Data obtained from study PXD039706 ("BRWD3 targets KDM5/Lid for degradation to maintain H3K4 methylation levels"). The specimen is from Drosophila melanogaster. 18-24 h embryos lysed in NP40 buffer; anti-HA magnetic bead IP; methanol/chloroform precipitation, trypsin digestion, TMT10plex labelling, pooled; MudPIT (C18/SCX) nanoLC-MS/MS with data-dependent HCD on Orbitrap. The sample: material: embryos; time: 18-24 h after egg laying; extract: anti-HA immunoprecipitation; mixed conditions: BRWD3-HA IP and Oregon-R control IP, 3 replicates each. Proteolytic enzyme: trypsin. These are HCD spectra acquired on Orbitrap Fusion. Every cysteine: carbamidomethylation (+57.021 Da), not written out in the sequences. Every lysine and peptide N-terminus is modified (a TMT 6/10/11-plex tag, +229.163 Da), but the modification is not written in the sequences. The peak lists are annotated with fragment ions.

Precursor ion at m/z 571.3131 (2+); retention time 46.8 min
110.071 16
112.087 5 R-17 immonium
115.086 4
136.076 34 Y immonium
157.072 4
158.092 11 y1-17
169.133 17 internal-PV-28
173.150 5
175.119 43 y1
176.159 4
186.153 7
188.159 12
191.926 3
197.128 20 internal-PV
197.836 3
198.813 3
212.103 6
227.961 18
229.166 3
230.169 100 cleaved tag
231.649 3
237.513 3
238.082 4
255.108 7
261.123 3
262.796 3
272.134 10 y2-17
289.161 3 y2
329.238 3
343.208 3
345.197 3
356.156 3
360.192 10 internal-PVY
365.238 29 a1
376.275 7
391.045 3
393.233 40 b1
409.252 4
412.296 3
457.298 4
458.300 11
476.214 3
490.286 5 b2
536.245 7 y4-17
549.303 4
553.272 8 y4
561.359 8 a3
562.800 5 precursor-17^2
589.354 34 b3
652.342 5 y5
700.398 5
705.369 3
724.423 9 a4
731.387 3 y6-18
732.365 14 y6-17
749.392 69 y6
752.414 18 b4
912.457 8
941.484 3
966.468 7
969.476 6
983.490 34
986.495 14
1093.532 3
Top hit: YPVYTNR
Posterior probability: 99%
Could also be: nothing close
Chemical formula: C50[13C]4H81N12[15N]O14
Calculated monoisotopic mass: 1140.6130 Da
Mass error: -1.2 ppm
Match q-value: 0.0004